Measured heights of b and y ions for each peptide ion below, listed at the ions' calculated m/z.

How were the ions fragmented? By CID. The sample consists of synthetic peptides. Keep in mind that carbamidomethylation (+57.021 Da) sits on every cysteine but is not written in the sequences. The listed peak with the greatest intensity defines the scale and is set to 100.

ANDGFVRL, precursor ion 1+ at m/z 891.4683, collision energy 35
[
(288.203,1) = y(2)
(301.114,1) = b(3)
(358.136,1) = b(4)
(387.271,1) = y(3)
(505.204,1) = b(5)
(534.340,1) = y(4)
(591.361,100) = y(5)
(604.273,1) = b(6)
(706.388,3) = y(6)
(760.374,10) = b(7)
(820.431,1) = y(7)
]

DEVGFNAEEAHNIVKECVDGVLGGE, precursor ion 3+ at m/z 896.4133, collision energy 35
[
(245.077,1) = b(2)
(262.103,3) = y(3)
(344.145,4) = b(3)
(375.187,15) = y(4)
(401.167,2) = b(4)
(474.256,2) = y(5)
(531.277,4) = y(6)
(548.235,3) = b(5)
(581.774,2) = y(11)(2+)
(600.252,2) = b(11)(2+)
(631.308,3) = y(12)(2+)
(646.304,10) = y(7)
(657.273,2) = b(12)(2+)
(662.278,4) = b(6)
(713.815,8) = b(13)(2+)
(733.315,5) = b(7)
(745.373,7) = y(8)
(763.350,11) = b(14)(2+)
(813.401,3) = y(15)(2+)
(827.397,4) = b(15)(2+)
(848.920,7) = y(16)(2+)
(862.358,4) = b(8)
(905.403,2) = y(9)
(913.441,4) = y(17)(2+)
(971.934,6) = b(17)(2+)
(977.962,4) = y(18)(2+)
(991.400,4) = b(9)
(1013.481,11) = y(19)(2+)
(1021.468,24) = b(18)(2+)
(1034.446,10) = y(10)
(1062.438,5) = b(10)
(1070.502,28) = y(20)(2+)
(1078.981,9) = b(19)(2+)
(1107.492,11) = b(20)(2+)
(1144.037,7) = y(21)(2+)
(1157.026,98) = b(21)(2+)
(1162.541,10) = y(11)
(1172.547,82) = y(22)(2+)
(1199.496,4) = b(11)
(1213.568,100) = b(22)(2+)
(1222.082,34) = y(23)(2+)
(1242.079,25) = b(23)(2+)
(1261.609,6) = y(12)
(1270.590,20) = b(24)(2+)
(1286.603,1) = y(24)(2+)
(1313.539,1) = b(12)
(1374.693,1) = y(13)
(1426.623,3) = b(13)
(1488.736,1) = y(14)
(1525.692,10) = b(14)
(1653.787,1) = b(15)
(1696.832,1) = y(16)
(1782.829,1) = b(16)
]

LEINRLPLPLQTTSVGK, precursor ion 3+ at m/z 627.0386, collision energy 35
[
(204.134,2) = y(2)
(243.134,22) = b(2)
(246.145,1) = y(5)(2+)
(303.203,2) = y(3)
(313.685,2) = b(5)(2+)
(356.218,10) = b(3)
(360.698,3) = y(7)(2+)
(370.227,4) = b(6)(2+)
(390.235,6) = y(4)
(417.240,3) = y(8)(2+)
(418.753,25) = b(7)(2+)
(465.766,100) = y(9)(2+)
(470.261,4) = b(4)
(475.295,55) = b(8)(2+)
(491.282,12) = y(5)
(522.308,5) = y(10)(2+)
(523.821,32) = b(9)(2+)
(570.835,30) = y(11)(2+)
(580.364,40) = b(10)(2+)
(592.330,32) = y(6)
(627.377,1) = y(12)(2+)
(644.393,8) = b(11)(2+)
(705.427,9) = y(13)(2+)
(720.389,40) = y(7)
(739.446,17) = b(6)
(745.440,9) = b(13)(2+)
(788.956,5) = b(14)(2+)
(833.473,44) = y(8)
(836.499,7) = b(7)
(867.001,5) = b(16)(2+)
(883.512,3) = y(16)(2+)
(930.525,65) = y(9)
(949.583,70) = b(8)
(1043.609,4) = y(10)
(1046.636,1) = b(9)
(1140.662,4) = y(11)
(1159.720,1) = b(10)
(1253.746,1) = y(12)
]

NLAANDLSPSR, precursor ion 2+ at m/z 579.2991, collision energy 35
[
(175.119,1) = y(1)
(228.134,35) = b(2)
(262.151,1) = y(2)
(280.164,1) = y(5)(2+)
(299.171,32) = b(3)
(359.204,66) = y(3)
(370.208,13) = b(4)
(394.698,1) = y(7)(2+)
(430.217,1) = y(8)(2+)
(446.236,63) = y(4)
(465.736,5) = y(9)(2+)
(484.251,5) = b(5)
(522.278,5) = y(10)(2+)
(559.320,16) = y(5)
(599.278,8) = b(6)
(674.347,14) = y(6)
(712.362,15) = b(7)
(788.390,42) = y(7)
(799.394,22) = b(8)
(859.427,70) = y(8)
(896.447,1) = b(9)
(930.464,100) = y(9)
(983.479,1) = b(10)
(1043.548,1) = y(10)
]

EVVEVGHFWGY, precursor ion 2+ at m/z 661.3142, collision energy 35
[
(229.118,22) = b(2)
(239.103,62) = y(2)
(328.187,13) = b(3)
(355.158,1) = y(5)(2+)
(425.182,18) = y(3)
(433.203,3) = y(7)(2+)
(449.227,1) = b(8)(2+)
(457.229,17) = b(4)
(497.725,13) = y(8)(2+)
(542.267,19) = b(9)(2+)
(547.259,51) = y(9)(2+)
(556.298,31) = b(5)
(570.777,62) = b(10)(2+)
(572.250,11) = y(4)
(613.319,5) = b(6)
(709.309,8) = y(5)
(750.378,9) = b(7)
(766.331,95) = y(6)
(865.399,44) = y(7)
(897.446,22) = b(8)
(994.442,48) = y(8)
(1083.526,100) = b(9)
(1093.510,27) = y(9)
(1140.547,34) = b(10)
(1192.579,1) = y(10)
]

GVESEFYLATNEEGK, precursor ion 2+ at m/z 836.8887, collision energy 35
[
(286.140,1) = b(3)
(333.177,5) = y(3)
(373.172,2) = b(4)
(374.677,1) = y(7)(2+)
(462.219,11) = y(4)
(502.214,8) = b(5)
(576.262,41) = y(5)
(586.285,1) = y(10)(2+)
(649.283,15) = b(6)
(677.310,79) = y(6)
(694.322,1) = y(12)(2+)
(748.347,100) = y(7)
(758.844,10) = y(13)(2+)
(808.378,2) = y(14)(2+)
(812.346,38) = b(7)
(861.431,61) = y(8)
(925.430,59) = b(8)
(996.467,61) = b(9)
(1024.495,55) = y(9)
(1097.515,36) = b(10)
(1171.563,49) = y(10)
(1211.558,7) = b(11)
(1300.606,7) = y(11)
(1340.600,12) = b(12)
(1387.638,11) = y(12)
(1469.643,21) = b(13)
(1516.680,2) = y(13)
(1526.665,6) = b(14)
]

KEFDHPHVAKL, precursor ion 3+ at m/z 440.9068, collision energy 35
[
(132.102,5) = y(1)
(166.121,2) = y(3)(2+)
(203.110,1) = b(3)(2+)
(258.145,1) = b(2)
(260.197,6) = y(2)
(284.184,6) = y(5)(2+)
(329.153,5) = b(5)(2+)
(331.234,3) = y(3)
(332.711,100) = y(6)(2+)
(401.240,78) = y(7)(2+)
(405.213,3) = b(3)
(430.302,27) = y(4)
(446.209,1) = b(7)(2+)
(458.754,6) = y(8)(2+)
(495.743,5) = b(8)(2+)
(520.240,32) = b(4)
(531.262,24) = b(9)(2+)
(532.288,36) = y(9)(2+)
(567.361,8) = y(5)
(595.309,55) = b(10)(2+)
(596.809,73) = y(10)(2+)
(657.299,34) = b(5)
(664.414,10) = y(6)
(754.352,1) = b(6)
(801.473,1) = y(7)
(891.411,1) = b(7)
(916.500,1) = y(8)
(990.479,1) = b(8)
(1061.516,3) = b(9)
]